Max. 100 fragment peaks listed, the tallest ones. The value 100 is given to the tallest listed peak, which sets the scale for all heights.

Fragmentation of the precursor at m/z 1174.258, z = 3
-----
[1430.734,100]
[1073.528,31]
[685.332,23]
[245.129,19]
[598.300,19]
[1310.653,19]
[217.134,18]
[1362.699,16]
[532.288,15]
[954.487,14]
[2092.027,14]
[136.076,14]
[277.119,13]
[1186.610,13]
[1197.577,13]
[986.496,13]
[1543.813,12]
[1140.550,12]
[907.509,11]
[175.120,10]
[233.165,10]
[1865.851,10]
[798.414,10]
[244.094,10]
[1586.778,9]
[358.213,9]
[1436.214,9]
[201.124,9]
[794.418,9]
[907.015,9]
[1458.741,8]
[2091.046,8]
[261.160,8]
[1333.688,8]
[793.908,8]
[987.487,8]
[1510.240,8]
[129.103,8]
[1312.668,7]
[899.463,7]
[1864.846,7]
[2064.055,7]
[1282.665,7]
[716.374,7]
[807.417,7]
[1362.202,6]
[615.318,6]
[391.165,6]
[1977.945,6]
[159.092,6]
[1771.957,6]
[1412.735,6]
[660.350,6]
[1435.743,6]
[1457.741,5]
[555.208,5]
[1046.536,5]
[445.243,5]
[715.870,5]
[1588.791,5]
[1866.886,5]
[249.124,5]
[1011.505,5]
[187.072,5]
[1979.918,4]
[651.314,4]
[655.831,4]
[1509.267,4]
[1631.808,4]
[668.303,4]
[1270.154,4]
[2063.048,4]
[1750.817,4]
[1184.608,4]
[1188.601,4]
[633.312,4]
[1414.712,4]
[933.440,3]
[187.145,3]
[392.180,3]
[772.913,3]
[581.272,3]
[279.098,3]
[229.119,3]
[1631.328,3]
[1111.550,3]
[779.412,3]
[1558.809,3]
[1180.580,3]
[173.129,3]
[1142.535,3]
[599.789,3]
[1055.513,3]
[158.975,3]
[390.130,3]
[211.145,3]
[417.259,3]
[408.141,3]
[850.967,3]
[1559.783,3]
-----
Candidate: RLFDQFFGEGLFEYDLLPFLSSTISPYYR
Assignment confidence: high, 99%
Mods: none
Formula: C170H238N36O46
Explained intensity: 72%
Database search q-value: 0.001
Protein: Alpha-crystallin A chain (CRYAA, P02489)
Location: 21-49
Neutral mass: 3519.752 Da
Termini: one end was not made by the enzyme
Assignments: Y immonium = 136.076, internal-LS-CO = 173.129, y1 = 175.120, internal-GE = 187.072, internal-LS = 201.124, internal-LP = 211.145, internal-PF-CO = 217.134, internal-DL = 229.119, internal-LF-CO = 233.165, internal-DQ = 244.094, internal-PF = 245.129, internal-FE-CO = 249.124, internal-LF = 261.160, internal-FE = 277.119, internal-YD = 279.098, internal-LPF = 358.213, internal-EYD-H2O = 390.130, internal-FDQ = 391.165, internal-YDL = 392.180, internal-EYD = 408.141, b3 = 417.259, internal-PFLS = 445.243, b4 = 532.288, internal-FEYD = 555.208, y4-NH3 = 581.272, y4 = 598.300, b11++ = 655.831, b5 = 660.350, y5-NH3 = 668.303, y5 = 685.332, y12++ = 715.870, y12++ iso1 = 716.374, y6 = 798.414, b6 = 807.417, y7 = 899.463, b7 = 954.487, y8 = 986.496, b8 = 1011.505, y9-H2O = 1055.513, y9 = 1073.528, b9 = 1140.550, y10 = 1186.610, b10 = 1197.577, a11 = 1282.665, b11 = 1310.653, y11 = 1333.688, y12-H2O = 1412.735, y12 = 1430.734, b12 = 1457.741, b12 iso1 = 1458.741, y13 = 1543.813, b13 = 1586.778, b15 = 1864.846, b15 iso1 = 1865.851, b16 = 1977.945, y17 = 2064.055, b17 = 2091.046

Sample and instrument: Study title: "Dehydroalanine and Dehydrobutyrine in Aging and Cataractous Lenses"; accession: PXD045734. Sample from Homo sapiens. Recorded for this sample: material: lens fiber cells; extract: urea-soluble fraction. Protease: trypsin. Data were collected with HCD fragmentation on Q Exactive.